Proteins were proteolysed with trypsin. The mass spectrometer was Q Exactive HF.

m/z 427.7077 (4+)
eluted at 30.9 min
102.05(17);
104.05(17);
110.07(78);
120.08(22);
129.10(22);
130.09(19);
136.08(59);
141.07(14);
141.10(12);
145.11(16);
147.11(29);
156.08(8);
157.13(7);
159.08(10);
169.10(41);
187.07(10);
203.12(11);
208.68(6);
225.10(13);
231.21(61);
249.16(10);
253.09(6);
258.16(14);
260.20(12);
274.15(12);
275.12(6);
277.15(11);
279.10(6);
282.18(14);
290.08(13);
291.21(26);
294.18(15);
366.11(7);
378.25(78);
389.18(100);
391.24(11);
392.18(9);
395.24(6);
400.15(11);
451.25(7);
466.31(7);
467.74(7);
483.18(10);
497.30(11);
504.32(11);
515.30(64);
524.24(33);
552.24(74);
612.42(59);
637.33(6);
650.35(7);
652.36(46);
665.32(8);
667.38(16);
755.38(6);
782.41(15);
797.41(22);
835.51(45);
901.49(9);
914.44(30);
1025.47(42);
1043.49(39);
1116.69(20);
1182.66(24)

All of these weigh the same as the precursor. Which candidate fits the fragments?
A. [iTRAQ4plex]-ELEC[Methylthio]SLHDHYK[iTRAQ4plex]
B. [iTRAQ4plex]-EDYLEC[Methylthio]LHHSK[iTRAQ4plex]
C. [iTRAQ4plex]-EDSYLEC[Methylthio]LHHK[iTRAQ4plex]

[iTRAQ4plex]-EDYLEC[Methylthio]LHHSK[iTRAQ4plex], option B.

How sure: 99%
Marked peaks: 291.21 y1 | 378.25 y2 | 515.30 y3 | 258.16 y3²⁺ | 652.36 y4 | 914.44 y6 | 1043.49 y7 | 274.15 b1 | 389.18 b2 | 552.24 b3 | 665.32 b4 | 497.30 y3-H2O | 1025.47 y7-H2O | 524.24 a3 | 637.33 a4 | 225.10 internal HS | 275.12 internal HH | 277.15 internal YL | 279.10 internal DY | 392.18 internal DYL | 102.05 E immonium | 110.07 H immonium | 136.08 Y immonium | 145.11 intact tag